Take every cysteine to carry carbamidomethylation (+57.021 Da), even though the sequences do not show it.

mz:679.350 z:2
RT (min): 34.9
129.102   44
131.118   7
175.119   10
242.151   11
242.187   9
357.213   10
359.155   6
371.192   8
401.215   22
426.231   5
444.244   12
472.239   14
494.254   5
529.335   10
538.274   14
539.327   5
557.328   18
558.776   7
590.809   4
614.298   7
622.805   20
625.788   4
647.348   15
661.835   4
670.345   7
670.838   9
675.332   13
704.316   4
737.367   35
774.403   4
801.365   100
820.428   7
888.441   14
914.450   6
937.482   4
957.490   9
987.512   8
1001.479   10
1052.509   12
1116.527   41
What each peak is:
175.119,y1 +R
401.215,y3 +PE
538.274,y4 +H
675.332,y5 +H
774.403,y6 +V
888.441,y7 +N
987.512,y8 +V
494.254,y8²⁺
558.776,y9²⁺ +E
622.805,y10²⁺ +Q
242.151,b2 +LQ
371.192,b3 +E
820.428,b7
957.490,b8 +H
614.298,y10-NH3²⁺
670.345,precursor-H2O²⁺
670.838,precursor-NH3²⁺
Best candidate: LQEVNVHHPER
P(correct): 0.99
Chemical formula: C58H92N20O18 | Calculated monoisotopic mass: 1356.6898 Da | Explained intensity: 32% | Backbone bonds with an ion: 9 of 10 | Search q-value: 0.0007
Likely interfering peptide: IKDSLPTGSM[Oxidation]HR, charge 2, m/z 679.35; its peaks: b2 242.187, b3 357.213, b4 444.244, b5 557.328, y6 704.316, y7 801.365, y8 914.450, y9 1001.479

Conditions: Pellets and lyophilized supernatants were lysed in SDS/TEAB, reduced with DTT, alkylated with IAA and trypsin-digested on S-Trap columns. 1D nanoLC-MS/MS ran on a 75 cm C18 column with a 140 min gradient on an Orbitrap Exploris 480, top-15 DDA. The peptides come from proteins digested with trypsin. The spectra come from Orbitrap Exploris 480, and fragmentation was by HCD.